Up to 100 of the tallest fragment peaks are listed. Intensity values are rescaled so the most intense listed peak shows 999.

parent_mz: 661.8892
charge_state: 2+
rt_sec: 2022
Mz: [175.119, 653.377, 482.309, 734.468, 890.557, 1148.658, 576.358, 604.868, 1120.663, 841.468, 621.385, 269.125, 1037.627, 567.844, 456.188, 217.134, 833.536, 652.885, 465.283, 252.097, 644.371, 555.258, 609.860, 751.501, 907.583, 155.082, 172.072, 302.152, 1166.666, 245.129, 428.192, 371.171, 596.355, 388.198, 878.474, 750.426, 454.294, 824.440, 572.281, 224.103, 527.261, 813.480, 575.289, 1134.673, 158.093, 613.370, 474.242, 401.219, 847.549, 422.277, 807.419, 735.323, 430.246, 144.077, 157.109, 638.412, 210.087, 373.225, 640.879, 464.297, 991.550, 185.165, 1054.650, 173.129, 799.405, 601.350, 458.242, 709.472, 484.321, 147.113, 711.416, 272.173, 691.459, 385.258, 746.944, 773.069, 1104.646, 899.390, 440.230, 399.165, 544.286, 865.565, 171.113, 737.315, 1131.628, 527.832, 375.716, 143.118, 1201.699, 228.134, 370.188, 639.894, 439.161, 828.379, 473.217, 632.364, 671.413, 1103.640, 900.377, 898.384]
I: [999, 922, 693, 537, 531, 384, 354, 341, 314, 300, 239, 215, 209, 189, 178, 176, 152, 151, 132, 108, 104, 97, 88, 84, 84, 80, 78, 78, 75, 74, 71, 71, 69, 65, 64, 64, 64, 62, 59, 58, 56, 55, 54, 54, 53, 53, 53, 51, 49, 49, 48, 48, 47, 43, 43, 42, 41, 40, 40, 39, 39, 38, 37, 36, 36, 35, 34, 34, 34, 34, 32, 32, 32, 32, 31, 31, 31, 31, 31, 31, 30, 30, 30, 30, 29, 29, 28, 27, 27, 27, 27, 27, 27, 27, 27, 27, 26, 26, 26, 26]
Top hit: NGPFGVIRPPLR [firm, 99%]
Modifications: none
Calculated mass: 1321.7619 Da
Cleavages seen: 10 of 11
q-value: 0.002
Source protein: 12S seed storage protein CRB (CRB, P15456)
Organism: Arabidopsis thaliana
Measured neutral mass: 1321.764 Da
Ion assignments: a2 144.077, internal GP 155.082, y1-H2O 157.109, y1-NH3 158.093, b2 172.072, y1 175.119, internal PF-CO 217.134, internal PF 245.129, b3-NH3 252.097, b3 269.125, internal GPF 302.152, y3 385.258, b4-NH3 399.165, internal PFGV 401.219, y8 2+ 454.294, b5-NH3 456.188, y4-H2O 464.297, y4-NH3 465.283, b5 473.217, y4 482.309, y9 2+ 527.832, a6 544.286, b6-NH3 555.258, y10-NH3 2+ 567.844, b6 572.281, y10 2+ 576.358, y11-NH3 2+ 596.355, y11 2+ 604.868, y5-NH3 621.385, y5 638.412, precursor-H2O 2+ 652.885, precursor-NH3 2+ 653.377, y6-NH3 734.468, y6 751.501, b8-NH3 824.440, y7-NH3 833.536, b8 841.468, y8-NH3 890.557, y8 907.583, y9-NH3 1037.627, y9 1054.650, a11 1120.663, b11-NH3 1131.628, y10-NH3 1134.673, b11 1148.658

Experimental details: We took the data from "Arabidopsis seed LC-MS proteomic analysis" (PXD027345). The sample is from Arabidopsis thaliana. The study follows total protein levels in Arabidopsis seeds at five physiological stages of germination: dry seed and 6, 26, 48 and 72 hours after imbibition, each in three biological replicates. The proteome was compared with total and polysome-associated mRNA from the same extracts to test whether changes in polysome association precede changes in protein abundance. Experimental condition: strain: Columbia-0; material: germinating seeds; genotype: wild type; extract: total protein, chloroform/methanol precipitation, tryptic digest. Enzyme: trypsin. How were the spectra acquired? On Q Exactive HF, using HCD.